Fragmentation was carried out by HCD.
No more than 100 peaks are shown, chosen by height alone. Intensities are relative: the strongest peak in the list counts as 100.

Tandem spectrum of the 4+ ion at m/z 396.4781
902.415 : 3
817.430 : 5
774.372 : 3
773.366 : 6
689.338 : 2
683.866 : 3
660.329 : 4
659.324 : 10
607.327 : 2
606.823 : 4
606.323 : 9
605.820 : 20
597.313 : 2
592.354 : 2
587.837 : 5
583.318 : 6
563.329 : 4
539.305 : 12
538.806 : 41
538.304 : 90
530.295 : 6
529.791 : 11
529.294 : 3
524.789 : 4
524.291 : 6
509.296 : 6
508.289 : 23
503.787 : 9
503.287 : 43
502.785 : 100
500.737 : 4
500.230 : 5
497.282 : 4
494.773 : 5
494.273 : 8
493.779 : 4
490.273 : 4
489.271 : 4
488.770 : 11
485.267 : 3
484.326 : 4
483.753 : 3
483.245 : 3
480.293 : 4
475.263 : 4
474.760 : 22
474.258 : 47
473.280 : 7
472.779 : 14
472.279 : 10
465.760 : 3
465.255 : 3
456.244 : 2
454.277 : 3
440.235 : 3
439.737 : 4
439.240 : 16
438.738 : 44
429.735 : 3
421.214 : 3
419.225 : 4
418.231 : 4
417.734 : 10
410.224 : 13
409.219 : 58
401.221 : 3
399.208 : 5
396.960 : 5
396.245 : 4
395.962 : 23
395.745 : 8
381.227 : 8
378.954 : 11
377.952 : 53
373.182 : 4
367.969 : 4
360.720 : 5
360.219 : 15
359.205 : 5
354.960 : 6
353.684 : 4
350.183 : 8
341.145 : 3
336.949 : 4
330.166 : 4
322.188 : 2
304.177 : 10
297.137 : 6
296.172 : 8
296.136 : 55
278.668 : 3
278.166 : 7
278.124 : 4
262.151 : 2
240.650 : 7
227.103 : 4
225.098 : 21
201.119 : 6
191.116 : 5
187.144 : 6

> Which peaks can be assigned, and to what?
{"563.329": "y4", "360.219": "y5++", "417.734": "y6++", "502.785": "y8++", "538.304": "y9++", "359.205": "y9+++", "587.837": "y10++", "225.098": "b2", "296.136": "b3", "409.219": "b4", "508.289": "b5", "817.430": "y6-NH3", "465.760": "y7-NH3++", "493.779": "y8-H2O++", "494.273": "y8-NH3++", "529.294": "y9-H2O++", "529.791": "y9-NH3++", "278.124": "b3-H2O", "490.273": "b5-H2O", "381.227": "a4", "480.293": "a5", "322.188": "internal HAL", "297.137": "b3 isotope", "360.720": "y5++ isotope", "410.224": "b4 isotope", "418.231": "y6++ isotope", "494.773": "y8-NH3++ isotope", "503.287": "y8++ isotope", "503.787": "y8++ 2nd isotope", "509.296": "b5 isotope", "530.295": "y9-NH3++ isotope", "538.806": "y9++ isotope", "539.305": "y9++ 2nd isotope"}

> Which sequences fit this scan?
SHALVAGIDRYPRK
Assignment confidence: 99%
Other contenders: none

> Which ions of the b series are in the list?
b2, b3, b4 and b5.

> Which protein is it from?
Large ribosomal subunit protein eL27 (RPL27, P61353), residues 39 to 52.

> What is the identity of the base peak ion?
Peak at m/z 502.785, assigned y8++: the last 8 residues (GIDRYPRK), charge 2+.

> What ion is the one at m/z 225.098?
The annotation at m/z 225.098 is b2, which stands for the first 2 residues (SH), charge 1+.